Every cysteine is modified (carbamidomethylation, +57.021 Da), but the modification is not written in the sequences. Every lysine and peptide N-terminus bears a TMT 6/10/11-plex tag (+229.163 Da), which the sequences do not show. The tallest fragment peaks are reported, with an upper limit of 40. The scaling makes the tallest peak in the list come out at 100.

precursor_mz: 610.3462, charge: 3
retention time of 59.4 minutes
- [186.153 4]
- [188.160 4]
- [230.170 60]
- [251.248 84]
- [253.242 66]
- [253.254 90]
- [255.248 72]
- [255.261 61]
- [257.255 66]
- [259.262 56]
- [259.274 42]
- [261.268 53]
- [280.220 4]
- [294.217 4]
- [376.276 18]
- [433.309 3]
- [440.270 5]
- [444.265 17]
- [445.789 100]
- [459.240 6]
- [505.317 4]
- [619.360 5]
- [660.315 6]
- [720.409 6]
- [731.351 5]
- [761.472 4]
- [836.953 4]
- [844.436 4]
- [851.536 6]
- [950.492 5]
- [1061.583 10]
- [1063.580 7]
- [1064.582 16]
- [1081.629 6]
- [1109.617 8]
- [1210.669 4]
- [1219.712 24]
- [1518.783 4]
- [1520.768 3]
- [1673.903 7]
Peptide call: KYETETNEK (strong)
Formula: C72[13C]12H136N15[15N]3O26; Mass error: -1.0 ppm; Explained intensity: 14%; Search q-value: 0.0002; Source protein: Cytoplasmic phosphatidylinositol transfer protein 1 (MGAL_10B081384, A0A8B6BHL6); Location: 237-245; Species: Mytilus galloprovincialis; Observed mass: 1828.017 Da; Order taken from the database: Y2-E3, T4-E5
Fragment annotation: [(376.276, "y1"), (505.317, "y2"), (619.360, "y3"), (720.409, "y4"), (950.492, "y6"), (294.217, "b1^2"), (440.270, "b3^2"), (1109.617, "b5"), (1210.669, "b6"), (851.536, "a3"), (1081.629, "a5"), (230.170, "tag ion")]
Probable second peptide in the scan: NDSNAIK (2+), giving b2 459.240, b4 660.315, b5 731.351, y5 761.472, b6 844.436

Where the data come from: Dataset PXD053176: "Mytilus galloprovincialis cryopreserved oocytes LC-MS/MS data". Material from Mytilus galloprovincialis was analysed. Experimental condition: material: oocytes; multiplexed conditions: seawater control, DMSO 1.5 M, ethylene glycol 1.5 M, each cryoprotectant with flash freezing or monitored slow freezing; fraction: 3. The protein sample was treated with trypsin for digestion. Acquired on LTQ Orbitrap Elite.